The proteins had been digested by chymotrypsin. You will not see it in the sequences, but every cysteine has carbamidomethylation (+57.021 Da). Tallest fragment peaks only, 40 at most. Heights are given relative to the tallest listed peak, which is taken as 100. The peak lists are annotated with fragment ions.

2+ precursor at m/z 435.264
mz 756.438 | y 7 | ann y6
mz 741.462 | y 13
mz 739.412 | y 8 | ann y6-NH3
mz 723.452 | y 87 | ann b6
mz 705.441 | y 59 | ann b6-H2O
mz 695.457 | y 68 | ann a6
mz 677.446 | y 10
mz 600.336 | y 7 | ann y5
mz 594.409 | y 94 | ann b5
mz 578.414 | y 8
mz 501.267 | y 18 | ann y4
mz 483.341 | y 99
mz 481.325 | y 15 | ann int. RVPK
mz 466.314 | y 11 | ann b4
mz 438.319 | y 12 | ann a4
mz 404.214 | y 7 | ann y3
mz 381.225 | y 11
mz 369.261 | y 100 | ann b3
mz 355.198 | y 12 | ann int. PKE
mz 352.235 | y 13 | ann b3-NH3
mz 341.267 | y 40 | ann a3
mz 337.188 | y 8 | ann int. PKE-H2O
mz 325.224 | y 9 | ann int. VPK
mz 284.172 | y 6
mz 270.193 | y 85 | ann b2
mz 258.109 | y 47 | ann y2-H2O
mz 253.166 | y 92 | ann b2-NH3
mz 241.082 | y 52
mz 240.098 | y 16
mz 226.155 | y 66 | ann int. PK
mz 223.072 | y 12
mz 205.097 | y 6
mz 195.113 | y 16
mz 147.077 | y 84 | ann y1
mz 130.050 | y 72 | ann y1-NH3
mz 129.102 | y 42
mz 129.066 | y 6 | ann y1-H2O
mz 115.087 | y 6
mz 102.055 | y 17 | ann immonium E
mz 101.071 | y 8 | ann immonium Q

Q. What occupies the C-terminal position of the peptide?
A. The residue is glutamine (Q).

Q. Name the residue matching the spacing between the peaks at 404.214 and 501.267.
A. The distance between the peaks is 97.053, which fits the residue mass of proline (P), 97.053.

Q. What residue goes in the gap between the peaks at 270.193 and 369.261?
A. A gap of 99.068 fits valine (V), residue mass 99.068.

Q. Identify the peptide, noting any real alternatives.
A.
1) IRVPKEQ	99%

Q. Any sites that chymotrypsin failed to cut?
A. Zero missed sites.

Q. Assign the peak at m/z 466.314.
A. m/z 466.314: b4, the first 4 residues (IRVP), charge 1+.

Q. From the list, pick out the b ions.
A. b2, b3, b4, b5 and b6.

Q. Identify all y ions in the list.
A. y1, y3, y4, y5 and y6.